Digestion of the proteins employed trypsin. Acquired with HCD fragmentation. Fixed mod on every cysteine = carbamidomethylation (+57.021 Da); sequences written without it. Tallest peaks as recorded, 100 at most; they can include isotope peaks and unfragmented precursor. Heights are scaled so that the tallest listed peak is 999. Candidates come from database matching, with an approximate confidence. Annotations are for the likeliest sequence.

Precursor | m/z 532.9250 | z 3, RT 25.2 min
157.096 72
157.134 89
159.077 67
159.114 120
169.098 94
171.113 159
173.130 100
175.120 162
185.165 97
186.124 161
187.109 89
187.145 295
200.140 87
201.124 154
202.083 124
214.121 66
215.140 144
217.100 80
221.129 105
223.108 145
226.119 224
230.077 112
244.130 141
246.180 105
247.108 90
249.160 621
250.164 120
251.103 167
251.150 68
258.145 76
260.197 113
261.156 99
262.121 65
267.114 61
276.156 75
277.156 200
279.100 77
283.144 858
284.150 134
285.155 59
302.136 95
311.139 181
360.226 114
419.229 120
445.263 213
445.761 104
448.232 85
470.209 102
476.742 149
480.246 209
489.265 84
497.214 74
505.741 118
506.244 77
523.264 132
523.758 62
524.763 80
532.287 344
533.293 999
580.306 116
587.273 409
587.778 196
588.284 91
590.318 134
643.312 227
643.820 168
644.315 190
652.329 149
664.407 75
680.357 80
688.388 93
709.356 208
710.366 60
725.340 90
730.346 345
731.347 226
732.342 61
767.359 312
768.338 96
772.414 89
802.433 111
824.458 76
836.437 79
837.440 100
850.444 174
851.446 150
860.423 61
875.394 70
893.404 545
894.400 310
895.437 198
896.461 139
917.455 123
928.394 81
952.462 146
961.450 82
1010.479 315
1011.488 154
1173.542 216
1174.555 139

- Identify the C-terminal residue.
  It is lysine (K).

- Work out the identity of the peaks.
  y2 +VK 246.180
y3 +N 360.226
y4 +E 489.265
y5 +Y 652.329
y6 +D 767.359
y7 +K 895.437
y7²⁺ 448.232
y8 +D 1010.479
y8²⁺ 505.741
y9 +Y 1173.542
y9²⁺ 587.273
y11²⁺ +YI 725.340
b2 +FY 311.139
b7-NH3 928.394
a2 283.144
a2 13C 284.150
a2 13C2 285.155
y8²⁺ 13C 506.244
y9²⁺ 13C 587.778
y9²⁺ 13C2 588.284
y8 13C 1011.488
y9 13C 1174.555

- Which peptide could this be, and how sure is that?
  FYIYDKDYENVK
Confidence in the match: high, 99%

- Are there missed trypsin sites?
  1 found, after K6.

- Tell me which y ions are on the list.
  y2, y3, y4, y5, y6, y7, y8, y9 and y11.